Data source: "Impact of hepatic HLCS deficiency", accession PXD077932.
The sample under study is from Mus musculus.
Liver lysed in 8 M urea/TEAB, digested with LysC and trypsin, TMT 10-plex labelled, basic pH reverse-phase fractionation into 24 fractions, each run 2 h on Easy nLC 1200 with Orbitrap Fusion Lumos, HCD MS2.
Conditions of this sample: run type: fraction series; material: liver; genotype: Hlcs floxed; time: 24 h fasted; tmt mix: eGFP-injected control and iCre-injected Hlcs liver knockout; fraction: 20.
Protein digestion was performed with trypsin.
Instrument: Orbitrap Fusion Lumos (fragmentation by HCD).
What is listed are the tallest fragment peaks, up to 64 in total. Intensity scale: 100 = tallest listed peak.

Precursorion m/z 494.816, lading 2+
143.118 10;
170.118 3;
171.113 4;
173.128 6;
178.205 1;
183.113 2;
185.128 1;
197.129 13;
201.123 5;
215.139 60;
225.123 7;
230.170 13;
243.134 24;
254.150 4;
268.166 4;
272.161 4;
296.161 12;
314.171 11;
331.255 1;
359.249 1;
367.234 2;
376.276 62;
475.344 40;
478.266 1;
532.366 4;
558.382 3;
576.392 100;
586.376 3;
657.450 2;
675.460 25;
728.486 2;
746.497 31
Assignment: ELGISIK[TMT6plex] (prob. 0.65)
Measured neutral mass: 987.617 Da
Peak annotations:
376.28  y1+
576.39  y3+
746.50  y5+
243.13  b2+
359.25  y1-NH3+
558.38  y3-H2O+
728.49  y5-H2O+
225.12  b2-H2O+
215.14  a2+
272.16  a3+
143.12  int(LG-CO)
171.11  int(LG)
173.13  int(IS-CO)
183.11  int(IS-H2O)
201.12  int(IS)
230.17  tag ion